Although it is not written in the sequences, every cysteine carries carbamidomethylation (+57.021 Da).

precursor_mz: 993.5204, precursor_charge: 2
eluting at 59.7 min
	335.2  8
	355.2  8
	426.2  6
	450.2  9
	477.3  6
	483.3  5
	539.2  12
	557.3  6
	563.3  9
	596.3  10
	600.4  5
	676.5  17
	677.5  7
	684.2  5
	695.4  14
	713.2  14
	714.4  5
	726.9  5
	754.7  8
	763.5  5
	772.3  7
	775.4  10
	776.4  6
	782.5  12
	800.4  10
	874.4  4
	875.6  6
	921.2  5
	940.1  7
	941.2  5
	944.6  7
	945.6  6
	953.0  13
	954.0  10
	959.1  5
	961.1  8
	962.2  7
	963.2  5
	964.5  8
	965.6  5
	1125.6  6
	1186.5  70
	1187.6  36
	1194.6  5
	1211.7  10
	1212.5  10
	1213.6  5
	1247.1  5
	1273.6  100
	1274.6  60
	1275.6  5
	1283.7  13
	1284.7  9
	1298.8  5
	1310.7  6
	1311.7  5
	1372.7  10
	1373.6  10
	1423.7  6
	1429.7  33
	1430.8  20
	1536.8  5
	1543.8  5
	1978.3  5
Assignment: ETAAALGVSPSQVVLLDCR (99%)
Mods: only the fixed ones | Backbone bonds with an ion: 10 of 18 | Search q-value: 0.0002 | Measured neutral mass: 1985.026 Da | Order taken from the database: E1-L6, P10-Q12, C18-R19
Labelled peaks:
	335.2  8 y2
	355.2  8 b4-H2O
	426.2  6 b5-H2O
	450.2  9 y3
	477.3  6 ?
	483.3  5 ?
	539.2  12 b6-H2O
	557.3  6 b6
	563.3  9 y4
	596.3  10 b7-H2O
	600.4  5 ?
	676.5  17 y5
	677.5  7 y5 isotope
	684.2  5 ?
	695.4  14 b8-H2O
	713.2  14 b8
	714.4  5 b8 isotope
	726.9  5 ?
	754.7  8 ?
	763.5  5 ?
	772.3  7 ?
	775.4  10 y6
	776.4  6 y6 isotope
	782.5  12 b9-H2O
	800.4  10 b9
	874.4  4 y7
	875.6  6 ?
	921.2  5 ?
	940.1  7 ?
	941.2  5 ?
	944.6  7 ?
	945.6  6 ?
	953.0  13 ?
	954.0  10 ?
	959.1  5 ?
	961.1  8 ?
	962.2  7 ?
	963.2  5 ?
	964.5  8 ?
	965.6  5 ?
	1125.6  6 ?
	1186.5  70 y10
	1187.6  36 y10 isotope
	1194.6  5 b13-NH3
	1211.7  10 b13
	1212.5  10 ?
	1213.6  5 ?
	1247.1  5 ?
	1273.6  100 y11
	1274.6  60 y11 isotope
	1275.6  5 ?
	1283.7  13 ?
	1284.7  9 ?
	1298.8  5 ?
	1310.7  6 b14
	1311.7  5 b14 isotope
	1372.7  10 y12
	1373.6  10 y12 isotope
	1423.7  6 b15
	1429.7  33 y13
	1430.8  20 y13 isotope
	1536.8  5 b16
	1543.8  5 ?
	1978.3  5 ?

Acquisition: Sample species: Trypanosoma cruzi Dm28c. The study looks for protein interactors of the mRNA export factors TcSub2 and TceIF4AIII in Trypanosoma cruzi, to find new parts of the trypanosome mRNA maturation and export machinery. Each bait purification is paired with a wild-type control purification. Recorded for this sample: strain: Dm28c; genotype: wild type. Digest: trypsin. Mass spectrometer used: LTQ Orbitrap XL ETD. The fragment scans are low resolution (about ±0.5 m/z).